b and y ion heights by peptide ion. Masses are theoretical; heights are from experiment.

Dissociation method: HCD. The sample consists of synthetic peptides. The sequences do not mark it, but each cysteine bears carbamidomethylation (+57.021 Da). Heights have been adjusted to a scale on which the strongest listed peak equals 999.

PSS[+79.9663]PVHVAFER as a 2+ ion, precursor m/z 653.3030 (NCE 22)
175.1190 [270] (y1)
304.1616 [70] (y2)
352.0904 [739] (b3)
379.7008 [240] (y6(2+))
451.2299 [160] (y3)
477.7614 [230] (y8(2+))
522.2671 [460] (y4)
548.2116 [250] (b5)
561.2606 [509] (y9(2+))
621.3355 [340] (y5)
685.2705 [210] (b6)
758.3944 [669] (y6)
784.3389 [250] (b7)
855.3760 [100] (b8)
954.5156 [999] (y8)
1002.4445 [80] (b9)
1131.4871 [140] (b10)

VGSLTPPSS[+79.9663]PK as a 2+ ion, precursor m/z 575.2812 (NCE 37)
147.1128 [709] (y1)
157.0972 [999] (b2)
244.1292 [899] (b3)
244.1656 [370] (y2)
346.6544 [240] (y6(2+))
692.3015 [999] (y6)
793.3492 [300] (y7)

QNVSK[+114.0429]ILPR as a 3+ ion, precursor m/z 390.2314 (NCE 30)
136.5895 [30] (y2(2+))
175.1190 [290] (y1)
193.1315 [20] (y3(2+))
243.1088 [80] (b2)
272.1717 [999] (y2)
342.1772 [70] (b3)
370.7425 [30] (y5(2+))
385.2558 [719] (y3)
414.2585 [40] (y6(2+))
429.2092 [30] (b4)
463.7927 [10] (y7(2+))
498.3398 [659] (y4)
671.3471 [10] (b5)
740.4777 [30] (y5)
827.5098 [60] (y6)